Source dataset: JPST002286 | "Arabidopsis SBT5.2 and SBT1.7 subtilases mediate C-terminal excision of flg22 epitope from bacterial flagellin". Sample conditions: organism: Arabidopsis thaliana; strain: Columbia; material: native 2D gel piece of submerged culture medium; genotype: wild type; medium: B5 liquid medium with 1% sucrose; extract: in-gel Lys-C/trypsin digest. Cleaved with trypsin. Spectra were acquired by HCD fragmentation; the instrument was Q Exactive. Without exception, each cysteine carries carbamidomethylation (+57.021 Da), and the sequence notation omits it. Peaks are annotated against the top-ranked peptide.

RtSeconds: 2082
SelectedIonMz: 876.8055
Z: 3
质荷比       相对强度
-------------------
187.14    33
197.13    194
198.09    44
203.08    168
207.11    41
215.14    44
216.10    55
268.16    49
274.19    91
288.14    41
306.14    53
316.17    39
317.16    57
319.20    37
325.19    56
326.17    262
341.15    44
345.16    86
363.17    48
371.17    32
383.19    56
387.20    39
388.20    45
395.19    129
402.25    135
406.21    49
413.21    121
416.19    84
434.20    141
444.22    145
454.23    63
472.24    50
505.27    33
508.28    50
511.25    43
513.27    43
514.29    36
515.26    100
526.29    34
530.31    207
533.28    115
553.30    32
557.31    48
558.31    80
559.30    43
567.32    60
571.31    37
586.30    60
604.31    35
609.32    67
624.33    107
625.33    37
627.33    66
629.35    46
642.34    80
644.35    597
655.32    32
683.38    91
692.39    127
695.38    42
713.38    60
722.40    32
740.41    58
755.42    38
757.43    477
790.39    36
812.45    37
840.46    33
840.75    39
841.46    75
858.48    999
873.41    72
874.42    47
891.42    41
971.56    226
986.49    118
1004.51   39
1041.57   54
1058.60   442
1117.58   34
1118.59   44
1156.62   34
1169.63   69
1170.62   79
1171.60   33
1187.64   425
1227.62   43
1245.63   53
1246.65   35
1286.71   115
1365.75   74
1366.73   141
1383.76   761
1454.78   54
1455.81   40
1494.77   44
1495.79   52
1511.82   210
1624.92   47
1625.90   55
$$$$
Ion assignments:
858.48  y7
1383.76  y12
644.35  y5
757.43  y6
1058.60  y9
1187.64  y10
326.17  int. PVE
971.56  y8
1511.82  y14
530.31  y4
197.13  int. PV
1366.73  y12-NH3
434.20  b5
402.25  y3
692.39  y12++
413.21  int. PVES
986.49  b11-H2O
533.28  b6
1286.71  y11
515.26  b6-H2O
683.38  y12-H2O++
274.19  y2
345.16  b4-H2O
416.19  b5-H2O
1170.62  y10-NH3
841.46  y7-NH3
1365.75  y12-H2O
873.41  b10-H2O
1169.63  y10-H2O
627.33  y5-NH3
586.30  b7-H2O
740.41  y6-NH3
325.19  int. GAPV
216.10  b3
1454.78  y13
1041.57  y9-NH3
306.14  int. ASF
268.16  int. APV
363.17  b4
1624.92  y15
198.09  b3-H2O
1118.59  b12 M+1
215.14  int. TL
513.27  y4-NH3
891.42  b10
288.14  int. ASF-H2O
1004.51  b11
604.31  b7
1117.58  b12
526.29  int. PVESL
187.14  int. TL-CO
840.46  y7-H2O
Match: GASFAVADATLLGAPVESLTLNQQVR
Est. probability: 99%
PTMs: none; Chemical formula: C115H190N32O38; Mass error: +1.1 ppm; Share of listed intensity explained: 75%; Bonds covered: 20 of 25; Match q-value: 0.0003; Measured neutral mass: 2627.395 Da